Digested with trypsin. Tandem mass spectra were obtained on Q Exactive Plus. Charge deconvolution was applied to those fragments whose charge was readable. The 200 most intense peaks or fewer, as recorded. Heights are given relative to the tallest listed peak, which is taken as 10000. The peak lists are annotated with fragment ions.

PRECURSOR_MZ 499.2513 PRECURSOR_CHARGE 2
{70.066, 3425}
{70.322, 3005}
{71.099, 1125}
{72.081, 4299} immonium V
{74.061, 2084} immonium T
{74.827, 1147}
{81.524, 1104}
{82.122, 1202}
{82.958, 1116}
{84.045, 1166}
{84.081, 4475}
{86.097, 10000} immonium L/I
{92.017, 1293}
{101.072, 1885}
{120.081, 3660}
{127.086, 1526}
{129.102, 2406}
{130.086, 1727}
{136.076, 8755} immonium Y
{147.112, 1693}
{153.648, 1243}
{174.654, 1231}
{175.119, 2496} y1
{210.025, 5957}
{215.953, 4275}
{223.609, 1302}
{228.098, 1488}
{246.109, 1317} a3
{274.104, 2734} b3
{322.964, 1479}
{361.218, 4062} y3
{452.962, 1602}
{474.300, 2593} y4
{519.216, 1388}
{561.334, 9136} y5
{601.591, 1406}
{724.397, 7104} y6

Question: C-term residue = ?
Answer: Residue: arginine (R).

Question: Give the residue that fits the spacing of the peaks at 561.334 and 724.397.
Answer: Gap 163.063: tyrosine (Y), residue mass 163.063.

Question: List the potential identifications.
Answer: DGTYSLSVR (prob. 99%)

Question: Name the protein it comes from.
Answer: MG2 domain-containing protein (Fjoh_1434, A5FK07), residues 190 to 198.